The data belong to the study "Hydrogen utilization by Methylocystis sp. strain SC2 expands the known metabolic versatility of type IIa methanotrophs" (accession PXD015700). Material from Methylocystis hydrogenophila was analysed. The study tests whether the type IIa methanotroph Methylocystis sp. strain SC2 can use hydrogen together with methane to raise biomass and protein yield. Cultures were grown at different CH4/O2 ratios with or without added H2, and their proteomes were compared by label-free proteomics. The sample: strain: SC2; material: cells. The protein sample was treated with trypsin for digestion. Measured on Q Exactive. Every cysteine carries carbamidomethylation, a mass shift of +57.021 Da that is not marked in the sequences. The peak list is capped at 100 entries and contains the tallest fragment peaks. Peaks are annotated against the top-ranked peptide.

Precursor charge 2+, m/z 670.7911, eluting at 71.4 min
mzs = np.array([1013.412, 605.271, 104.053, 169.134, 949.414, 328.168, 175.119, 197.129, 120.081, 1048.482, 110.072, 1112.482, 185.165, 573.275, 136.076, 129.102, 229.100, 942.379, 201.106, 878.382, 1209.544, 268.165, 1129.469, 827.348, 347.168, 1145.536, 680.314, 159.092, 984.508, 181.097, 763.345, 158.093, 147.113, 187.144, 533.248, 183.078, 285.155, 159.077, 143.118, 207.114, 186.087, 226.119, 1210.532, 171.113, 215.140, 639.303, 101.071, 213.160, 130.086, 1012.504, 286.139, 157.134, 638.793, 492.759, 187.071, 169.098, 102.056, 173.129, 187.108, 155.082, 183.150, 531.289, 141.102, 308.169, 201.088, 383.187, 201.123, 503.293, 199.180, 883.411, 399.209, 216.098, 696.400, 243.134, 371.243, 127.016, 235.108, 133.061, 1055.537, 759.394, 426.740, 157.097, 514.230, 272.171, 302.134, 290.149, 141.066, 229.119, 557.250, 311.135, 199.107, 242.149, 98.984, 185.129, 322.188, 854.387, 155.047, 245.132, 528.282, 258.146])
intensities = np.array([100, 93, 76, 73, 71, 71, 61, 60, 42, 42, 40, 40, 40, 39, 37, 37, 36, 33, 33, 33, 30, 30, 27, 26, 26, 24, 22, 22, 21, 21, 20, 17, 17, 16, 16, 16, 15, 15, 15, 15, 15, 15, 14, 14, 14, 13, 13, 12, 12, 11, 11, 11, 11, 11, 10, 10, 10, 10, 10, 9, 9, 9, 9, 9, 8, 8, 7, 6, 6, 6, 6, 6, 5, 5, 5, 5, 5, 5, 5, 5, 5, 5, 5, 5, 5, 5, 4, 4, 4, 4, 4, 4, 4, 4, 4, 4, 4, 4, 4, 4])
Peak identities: 175.119 is y1; 290.149 is y2; 347.168 is y3; 533.248 is y4; 680.314 is y5; 827.348 is y6; 942.379 is y7; 1013.412 is y8; 1112.482 is y9; 1209.544 is y10; 605.271 is y10²⁺; 229.100 is b2; 328.168 is b3; 399.209 is b4; 514.230 is b5; 158.093 is y1-NH3; 878.382 is y7-CH4SO; 949.414 is y8-CH4SO; 1048.482 is y9-CH4SO; 1145.536 is y10-CH4SO; 573.275 is y10-CH4SO²⁺; 201.106 is a2; 638.793 is precursor-CH4SO²⁺; 268.165 is internal PVA; 286.139 is internal VAD; 104.053 is immonium M; 120.081 is immonium F; 159.092 is immonium W
Suggested sequence: MPVADM[Oxidation]FWGDR [firm, 99%]
PTMs: oxidation on M6 | Theoretical neutral mass: 1339.5689 Da | Precursor mass error: -1.0 ppm | Neutral mass: 1339.568 Da | Residues whose order the peaks leave open: none